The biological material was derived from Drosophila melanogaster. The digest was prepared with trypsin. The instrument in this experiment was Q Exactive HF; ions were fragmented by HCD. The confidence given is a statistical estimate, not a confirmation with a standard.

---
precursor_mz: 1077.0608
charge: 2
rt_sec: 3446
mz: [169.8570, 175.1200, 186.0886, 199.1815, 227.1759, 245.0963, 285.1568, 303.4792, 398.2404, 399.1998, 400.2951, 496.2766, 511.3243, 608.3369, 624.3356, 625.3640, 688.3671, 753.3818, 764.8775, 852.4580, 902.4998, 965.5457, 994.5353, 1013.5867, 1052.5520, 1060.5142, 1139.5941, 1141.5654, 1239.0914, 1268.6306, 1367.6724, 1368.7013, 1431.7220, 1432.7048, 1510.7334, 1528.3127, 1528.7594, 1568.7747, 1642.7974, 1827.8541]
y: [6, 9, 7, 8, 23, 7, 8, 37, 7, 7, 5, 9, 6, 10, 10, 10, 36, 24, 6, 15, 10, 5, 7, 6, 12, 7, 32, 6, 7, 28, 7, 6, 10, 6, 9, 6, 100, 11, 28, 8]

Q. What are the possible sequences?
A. LLVGQNPYESSLVEQTFTK (prob. 0.99)

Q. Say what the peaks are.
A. 186.0886 (internal-GQ), 199.1815 (a2), 227.1759 (b2), 285.1568 (internal-VGQ), 398.2404 (internal-LVGQ), 399.1998 (internal-VGQN), 496.2766 (y4), 511.3243 (b5), 608.3369 (b6-NH3), 624.3356 (y5), 625.3640 (b6), 753.3818 (y6), 764.8775 (y13^2), 852.4580 (y7), 965.5457 (y8), 1052.5520 (y9), 1139.5941 (y10), 1268.6306 (y11), 1431.7220 (y12), 1510.7334 (y13-H2O), 1528.7594 (y13), 1642.7974 (y14), 1827.8541 (y16)

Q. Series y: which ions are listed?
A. y4, y5, y6, y7, y8, y9, y10, y11, y12, y13, y14 and y16.

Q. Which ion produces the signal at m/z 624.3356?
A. Assignment for m/z 624.3356: y5, i.e. the last 5 residues (QTFTK), charge 1+.

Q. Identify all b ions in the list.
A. b2, b5 and b6.